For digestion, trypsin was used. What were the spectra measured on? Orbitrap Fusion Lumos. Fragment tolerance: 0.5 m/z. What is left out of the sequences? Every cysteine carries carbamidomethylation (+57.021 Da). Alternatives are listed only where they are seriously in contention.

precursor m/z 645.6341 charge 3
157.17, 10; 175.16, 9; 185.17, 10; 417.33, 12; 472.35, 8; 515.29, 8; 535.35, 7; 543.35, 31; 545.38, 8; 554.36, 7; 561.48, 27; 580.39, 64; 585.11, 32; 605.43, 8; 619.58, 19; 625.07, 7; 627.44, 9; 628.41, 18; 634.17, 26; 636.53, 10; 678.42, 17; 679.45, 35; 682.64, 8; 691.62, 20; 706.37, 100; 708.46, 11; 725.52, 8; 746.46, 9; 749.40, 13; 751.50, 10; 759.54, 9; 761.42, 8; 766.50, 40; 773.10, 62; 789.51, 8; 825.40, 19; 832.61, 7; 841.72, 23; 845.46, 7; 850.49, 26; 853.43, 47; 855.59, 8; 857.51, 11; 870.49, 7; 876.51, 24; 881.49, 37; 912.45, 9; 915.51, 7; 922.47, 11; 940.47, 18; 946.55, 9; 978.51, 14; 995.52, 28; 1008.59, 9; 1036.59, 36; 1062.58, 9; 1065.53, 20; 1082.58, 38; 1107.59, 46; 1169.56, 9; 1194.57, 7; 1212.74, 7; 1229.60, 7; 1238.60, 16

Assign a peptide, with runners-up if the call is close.
REGEAYFSNDSVYLER
Match confidence: high

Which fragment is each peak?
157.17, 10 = y1-H2O; 175.16, 9 = y1; 185.17, 10 = ?; 417.33, 12 = y3; 472.35, 8 = b4; 515.29, 8 = a5; 535.35, 7 = ?; 543.35, 31 = b5; 545.38, 8 = ?; 554.36, 7 = ?; 561.48, 27 = ?; 580.39, 64 = y4; 585.11, 32 = b10^2; 605.43, 8 = ?; 619.58, 19 = ?; 625.07, 7 = ?; 627.44, 9 = ?; 628.41, 18 = ?; 634.17, 26 = ?; 636.53, 10 = ?; 678.42, 17 = b12^2 or a6; 679.45, 35 = y5; 682.64, 8 = ?; 691.62, 20 = ?; 706.37, 100 = b6; 708.46, 11 = ?; 725.52, 8 = ?; 746.46, 9 = ?; 749.40, 13 = y6-NH3; 751.50, 10 = ?; 759.54, 9 = ?; 761.42, 8 = ?; 766.50, 40 = y6; 773.10, 62 = ?; 789.51, 8 = ?; 825.40, 19 = y14^2 or a7; 832.61, 7 = ?; 841.72, 23 = ?; 845.46, 7 = ?; 850.49, 26 = ?; 853.43, 47 = b7; 855.59, 8 = ?; 857.51, 11 = ?; 870.49, 7 = ?; 876.51, 24 = ?; 881.49, 37 = y7; 912.45, 9 = ?; 915.51, 7 = ?; 922.47, 11 = b8-H2O; 940.47, 18 = b8; 946.55, 9 = ?; 978.51, 14 = y8-NH3; 995.52, 28 = y8; 1008.59, 9 = ?; 1036.59, 36 = ?; 1062.58, 9 = ?; 1065.53, 20 = y9-NH3; 1082.58, 38 = y9; 1107.59, 46 = ?; 1169.56, 9 = b10; 1194.57, 7 = ?; 1212.74, 7 = ?; 1229.60, 7 = y10; 1238.60, 16 = b11-H2O

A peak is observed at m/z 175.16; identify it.
m/z 175.16 is identified as y1, representing the last residue (R), charge 1+.

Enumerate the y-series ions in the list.
y1, y3, y4, y5, y6, y7, y8, y9 and y10.

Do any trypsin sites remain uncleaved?
Yes, 1: after R1.